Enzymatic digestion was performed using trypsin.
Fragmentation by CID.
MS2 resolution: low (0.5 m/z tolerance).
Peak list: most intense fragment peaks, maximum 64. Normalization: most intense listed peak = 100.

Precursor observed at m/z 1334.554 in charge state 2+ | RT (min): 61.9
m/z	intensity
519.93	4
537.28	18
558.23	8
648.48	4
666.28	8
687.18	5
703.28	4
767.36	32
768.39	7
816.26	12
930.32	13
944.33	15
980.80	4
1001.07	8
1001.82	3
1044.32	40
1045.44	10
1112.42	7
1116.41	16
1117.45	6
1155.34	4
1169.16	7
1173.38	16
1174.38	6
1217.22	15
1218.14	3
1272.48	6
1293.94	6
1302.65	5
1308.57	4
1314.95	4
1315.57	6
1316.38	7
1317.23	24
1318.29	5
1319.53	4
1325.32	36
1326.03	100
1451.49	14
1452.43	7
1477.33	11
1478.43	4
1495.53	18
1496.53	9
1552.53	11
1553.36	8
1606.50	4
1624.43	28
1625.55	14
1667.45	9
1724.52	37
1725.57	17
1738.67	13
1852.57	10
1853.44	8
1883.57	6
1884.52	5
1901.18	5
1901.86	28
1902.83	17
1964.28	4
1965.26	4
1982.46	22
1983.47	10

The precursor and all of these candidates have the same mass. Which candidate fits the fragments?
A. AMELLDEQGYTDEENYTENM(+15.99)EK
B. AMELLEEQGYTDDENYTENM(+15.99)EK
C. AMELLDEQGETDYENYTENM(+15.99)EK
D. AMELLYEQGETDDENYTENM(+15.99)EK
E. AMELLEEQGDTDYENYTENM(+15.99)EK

E; AMELLEEQGDTDYENYTENM(+15.99)EK. The b and y ions that match come to 14 for A, 20 for B, 17 for C, 13 for D and 24 for E.

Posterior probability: 99%
Ions assigned:
1044.32	y8
1724.52	y14
1325.32	precursor-H2O^2
767.36	y6
1901.86	b16
537.28	y4
1495.53	b13
1725.57	y14 13C
1902.83	b16 13C
1116.41	b10
1173.38	y9
944.33	b8
1451.49	y11
1738.67	b15
930.32	y7
816.26	b7
1552.53	y12
1045.44	y8 13C
1852.57	y15
1667.45	y13
1496.53	b13 13C
558.23	b5
666.28	y5
1553.36	y12 13C
1853.44	y15 13C
1169.16	y19^2
1452.43	y11 13C
768.39	y6 13C
1112.42	y18^2
1174.38	y9 13C
1315.57	b12-NH3
1883.57	b16-H2O
1117.45	b10 13C
687.18	b6
1884.52	b16-H2O 13C
1155.34	y9-H2O
1606.50	b14-H2O